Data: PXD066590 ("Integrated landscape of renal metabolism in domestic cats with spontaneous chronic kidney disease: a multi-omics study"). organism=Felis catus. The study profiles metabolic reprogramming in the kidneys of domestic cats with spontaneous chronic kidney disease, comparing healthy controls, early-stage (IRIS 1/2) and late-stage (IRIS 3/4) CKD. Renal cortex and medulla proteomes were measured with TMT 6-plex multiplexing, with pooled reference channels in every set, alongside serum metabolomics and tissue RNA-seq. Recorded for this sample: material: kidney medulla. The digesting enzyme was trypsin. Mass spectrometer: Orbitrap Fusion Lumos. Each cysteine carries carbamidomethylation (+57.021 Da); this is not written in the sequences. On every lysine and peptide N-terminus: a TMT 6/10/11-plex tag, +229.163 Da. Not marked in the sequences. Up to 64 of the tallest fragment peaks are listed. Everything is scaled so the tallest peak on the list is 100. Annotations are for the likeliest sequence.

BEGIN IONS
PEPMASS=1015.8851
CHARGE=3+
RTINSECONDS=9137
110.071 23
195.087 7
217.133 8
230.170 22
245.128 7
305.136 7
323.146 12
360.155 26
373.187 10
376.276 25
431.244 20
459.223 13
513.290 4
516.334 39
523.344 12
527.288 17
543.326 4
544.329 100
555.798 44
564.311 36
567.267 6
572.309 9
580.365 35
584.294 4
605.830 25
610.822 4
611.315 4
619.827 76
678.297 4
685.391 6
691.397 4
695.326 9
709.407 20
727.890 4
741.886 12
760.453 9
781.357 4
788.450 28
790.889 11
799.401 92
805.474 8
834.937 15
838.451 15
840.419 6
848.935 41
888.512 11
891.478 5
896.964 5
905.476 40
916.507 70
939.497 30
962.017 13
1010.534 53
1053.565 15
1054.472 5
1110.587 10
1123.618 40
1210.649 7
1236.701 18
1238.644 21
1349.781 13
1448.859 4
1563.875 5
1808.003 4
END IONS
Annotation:
m/z 376.28: y1 +K
m/z 523.34: y2 +F
m/z 580.37: y3 +G
m/z 709.41: y4 +E
m/z 838.45: y5 +E
m/z 939.50: y6 +T
m/z 1010.53: y7 +A
m/z 1123.62: y8 +I
m/z 1236.70: y9 +L
m/z 1349.78: y10 +L
m/z 1448.86: y11 +V
m/z 1563.88: y12 +D
m/z 1808.00: y14 +PF
m/z 891.48: y22^3+
m/z 431.24: b3 +GSG
m/z 544.33: b4 +I
m/z 788.45: b6 +PF
m/z 916.51: b7 +Q
m/z 1053.57: b8 +H
m/z 527.29: b8^2+
m/z 1110.59: b9 +G
m/z 555.80: b9^2+
m/z 1238.64: b10 +Q
m/z 619.83: b10^2+
m/z 741.89: b12^2+ +PF
m/z 799.40: b13^2+ +D
m/z 848.94: b14^2+ +V
m/z 905.48: b15^2+ +L
m/z 962.02: b16^2+ +L
m/z 691.40: y4-H2O
m/z 610.82: b10-H2O^2+
m/z 611.32: b10-NH3^2+
m/z 790.89: b13-NH3^2+
m/z 840.42: b14-NH3^2+
m/z 896.96: b15-NH3^2+
m/z 516.33: a4
m/z 760.45: a6
m/z 888.51: a7
m/z 1210.65: a10
m/z 195.09: int HG
m/z 217.13: int PF-CO
m/z 245.13: int PF
m/z 323.15: int QHG
m/z 360.16: int PFD
m/z 373.19: int PFQ
m/z 459.22: int PFDV
m/z 567.27: int PFQHG
m/z 572.31: int PFDVL
m/z 685.39: int PFDVLL
m/z 695.33: int PFQHGQ
m/z 110.07: Imm-H
m/z 230.17: cleaved tag
Best match: GSGIPFQHGQPFDVLLIATEEGFK [almost certain, 99%]
Intensity explained: 90%
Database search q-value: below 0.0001
Source protein: Galectin (A0ABI8AAP9)
Taxon: Felis catus
Observed mass: 3044.633 Da
Order not shown by the fragments: G1-S2, P5-F6, P11-F12